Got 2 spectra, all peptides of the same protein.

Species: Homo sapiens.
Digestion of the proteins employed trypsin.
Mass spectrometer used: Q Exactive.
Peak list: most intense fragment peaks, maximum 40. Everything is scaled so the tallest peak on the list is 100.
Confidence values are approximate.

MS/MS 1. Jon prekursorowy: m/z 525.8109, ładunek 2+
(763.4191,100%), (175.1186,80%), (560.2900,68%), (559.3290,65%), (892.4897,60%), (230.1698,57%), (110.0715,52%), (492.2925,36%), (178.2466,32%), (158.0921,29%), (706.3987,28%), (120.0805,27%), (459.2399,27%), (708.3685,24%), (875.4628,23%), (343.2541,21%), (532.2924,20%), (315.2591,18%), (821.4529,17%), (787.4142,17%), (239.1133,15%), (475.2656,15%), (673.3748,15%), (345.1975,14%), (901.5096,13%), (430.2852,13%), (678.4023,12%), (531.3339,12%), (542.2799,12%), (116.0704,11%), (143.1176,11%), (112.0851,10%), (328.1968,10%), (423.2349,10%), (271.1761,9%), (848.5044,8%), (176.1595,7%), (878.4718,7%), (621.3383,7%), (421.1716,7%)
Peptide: [+229.1629]-LSEFGIR (0.99)
Peak assignments: 120.0805 (imm. F), 158.0921 (y1-NH3), 175.1186 (y1), 230.1698 (tag ion), 271.1761 (y2-NH3), 315.2591 (a1), 328.1968 (y3-NH3), 343.2541 (b1), 421.1716 (internal SEFG), 430.2852 (b2), 475.2656 (y4-NH3), 492.2925 (y4), 531.3339 (a3), 559.3290 (b3), 621.3383 (y5), 678.4023 (a4), 706.3987 (b4), 708.3685 (y6), 763.4191 (b5)

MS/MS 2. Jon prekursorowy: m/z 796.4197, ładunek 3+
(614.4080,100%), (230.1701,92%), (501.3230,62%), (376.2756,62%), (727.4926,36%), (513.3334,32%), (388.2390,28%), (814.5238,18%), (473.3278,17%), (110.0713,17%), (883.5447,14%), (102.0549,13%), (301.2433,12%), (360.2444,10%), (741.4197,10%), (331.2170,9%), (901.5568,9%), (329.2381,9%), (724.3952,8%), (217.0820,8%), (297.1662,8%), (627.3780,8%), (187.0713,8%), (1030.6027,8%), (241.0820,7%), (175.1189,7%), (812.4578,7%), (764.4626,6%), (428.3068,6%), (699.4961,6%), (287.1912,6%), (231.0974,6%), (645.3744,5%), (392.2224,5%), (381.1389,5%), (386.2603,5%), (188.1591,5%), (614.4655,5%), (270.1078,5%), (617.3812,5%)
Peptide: [+229.1629]-GTILISSEEGETEANNHK[+229.1629] (0.99)
Peak assignments: 102.0549 (imm. E), 110.0713 (imm. H), 187.0713 (internal EG), 217.0820 (internal SE), 230.1701 (tag ion), 231.0974 (internal ET), 287.1912 (b1), 360.2444 (a2), 376.2756 (y1), 388.2390 (b2), 473.3278 (a3), 501.3230 (b3), 513.3334 (y2), 614.4080 (b4), 627.3780 (y3), 699.4961 (a5), 724.3952 (y4-NH3), 727.4926 (b5), 741.4197 (y4), 812.4578 (y5), 814.5238 (b6), 883.5447 (b7-H2O), 901.5568 (b7), 1030.6027 (b8)

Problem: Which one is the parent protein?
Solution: SUMO-activating enzyme subunit 2 (UBA2, Q9UBT2).

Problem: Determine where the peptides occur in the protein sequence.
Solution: GTILISSEEGETEANNHK (487-504), LSEFGIR (506-512).

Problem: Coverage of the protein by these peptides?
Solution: 25 of its 640 residues (4%).